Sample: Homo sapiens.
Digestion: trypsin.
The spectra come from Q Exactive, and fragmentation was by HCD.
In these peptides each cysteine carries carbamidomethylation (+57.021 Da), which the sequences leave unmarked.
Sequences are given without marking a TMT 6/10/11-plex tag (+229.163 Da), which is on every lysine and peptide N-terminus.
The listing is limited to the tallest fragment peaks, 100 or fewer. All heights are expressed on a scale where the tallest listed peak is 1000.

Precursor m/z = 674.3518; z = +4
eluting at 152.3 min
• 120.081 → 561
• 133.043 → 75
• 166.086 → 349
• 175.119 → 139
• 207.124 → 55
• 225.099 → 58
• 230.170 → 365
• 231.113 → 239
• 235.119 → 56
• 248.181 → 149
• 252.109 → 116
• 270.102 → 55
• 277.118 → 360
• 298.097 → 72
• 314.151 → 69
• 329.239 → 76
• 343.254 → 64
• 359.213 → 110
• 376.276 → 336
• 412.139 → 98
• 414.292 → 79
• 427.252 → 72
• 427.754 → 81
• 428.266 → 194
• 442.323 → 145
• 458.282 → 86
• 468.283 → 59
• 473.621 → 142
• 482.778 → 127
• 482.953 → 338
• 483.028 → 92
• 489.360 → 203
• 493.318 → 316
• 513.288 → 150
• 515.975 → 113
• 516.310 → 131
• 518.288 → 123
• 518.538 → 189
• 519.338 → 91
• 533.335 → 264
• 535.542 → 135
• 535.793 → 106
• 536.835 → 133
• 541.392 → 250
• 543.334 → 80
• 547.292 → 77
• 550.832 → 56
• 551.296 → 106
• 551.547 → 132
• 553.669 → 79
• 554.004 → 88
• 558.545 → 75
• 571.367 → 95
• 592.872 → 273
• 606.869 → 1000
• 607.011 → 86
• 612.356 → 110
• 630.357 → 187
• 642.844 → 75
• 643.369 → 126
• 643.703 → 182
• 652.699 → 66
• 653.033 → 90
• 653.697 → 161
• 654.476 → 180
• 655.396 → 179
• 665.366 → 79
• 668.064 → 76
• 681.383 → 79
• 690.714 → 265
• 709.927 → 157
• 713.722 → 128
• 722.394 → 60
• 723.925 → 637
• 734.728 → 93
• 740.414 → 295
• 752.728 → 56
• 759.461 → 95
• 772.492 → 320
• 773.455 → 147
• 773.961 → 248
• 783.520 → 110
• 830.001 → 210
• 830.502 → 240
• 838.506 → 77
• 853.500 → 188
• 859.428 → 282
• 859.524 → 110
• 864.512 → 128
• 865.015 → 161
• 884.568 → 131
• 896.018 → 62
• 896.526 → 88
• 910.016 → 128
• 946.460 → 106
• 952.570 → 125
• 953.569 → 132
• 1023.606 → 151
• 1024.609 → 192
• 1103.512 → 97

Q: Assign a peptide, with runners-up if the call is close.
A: EVLAGRPLFPHVLCHNCAVEF
P(correct): 0.99

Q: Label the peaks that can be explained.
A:
- 120.081: F immonium
- 133.043: C(cam) immonium
- 166.086: y1
- 230.170: tag ion
- 277.118: y2-H2O
- 359.213: b1
- 412.139: internal CHN
- 428.266: b6++
- 458.282: b2
- 468.283: b7-NH3++
- 482.953: b11+++
- 515.975: b12+++
- 516.310: b12+++ isotope
- 533.335: b8++
- 553.669: b13+++
- 554.004: b13+++ isotope
- 571.367: b3
- 606.869: b9++
- 607.011: b14+++
- 652.699: b15+++
- 653.033: b15+++ isotope
- 655.396: b10++
- 690.714: b16+++
- 723.925: b11++
- 773.455: b12++
- 773.961: b12++ isotope
- 830.001: b13++
- 830.502: b13++ isotope
- 838.506: b6-NH3
- 910.016: b14++
- 952.570: b7
- 953.569: b7 isotope